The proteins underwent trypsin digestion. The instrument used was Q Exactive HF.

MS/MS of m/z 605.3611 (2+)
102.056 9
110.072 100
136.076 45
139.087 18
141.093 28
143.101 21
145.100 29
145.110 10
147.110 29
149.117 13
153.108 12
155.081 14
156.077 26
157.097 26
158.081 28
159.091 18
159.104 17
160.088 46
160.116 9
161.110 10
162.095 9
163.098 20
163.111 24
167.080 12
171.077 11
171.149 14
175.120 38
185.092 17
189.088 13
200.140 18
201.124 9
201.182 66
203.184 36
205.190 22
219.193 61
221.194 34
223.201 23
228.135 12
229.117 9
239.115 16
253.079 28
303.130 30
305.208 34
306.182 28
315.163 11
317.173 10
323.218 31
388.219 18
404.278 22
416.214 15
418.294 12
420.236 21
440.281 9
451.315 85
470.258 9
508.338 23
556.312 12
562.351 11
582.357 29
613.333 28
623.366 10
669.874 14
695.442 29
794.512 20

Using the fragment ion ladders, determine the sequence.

In neutral form, the 2+ precursor at m/z 605.3611 has a mass of 1208.708 Da.

Beginning at water plus a proton (19.018), read the y ions from the C-terminus:
y1 451.315: +432.297 = K(+304.21)
y2 582.357: +131.042 = M
y3 695.442: +113.085 = L/I
y4 794.512: +99.070 = V
Final y -> MH+: 415.20 = residues left unassigned

b ladder as read from the N-terminus, with a proton (1.007) as the base:
b2 189.088: +188.081 = a gap that fits G + M, or S + T (order open)
b3 303.130: +114.042 = N
b4 416.214: +113.084 = L/I

Together the steps give (188.081 Da)NLVLMK[+304.2054], with each open stretch written as its mass. I and L are not distinguished.

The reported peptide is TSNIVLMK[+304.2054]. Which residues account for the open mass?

- TS: calculated 188.080, observed 188.081
Total: 1208.711 Da calculated, 1208.708 Da from the precursor.

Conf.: almost certain
Fragment matches:
mz,ion
171.077,b2-H2O
189.088,b2
303.130,b3
388.219,a4
416.214,b4
451.315,y1
582.357,y2
695.442,y3
794.512,y4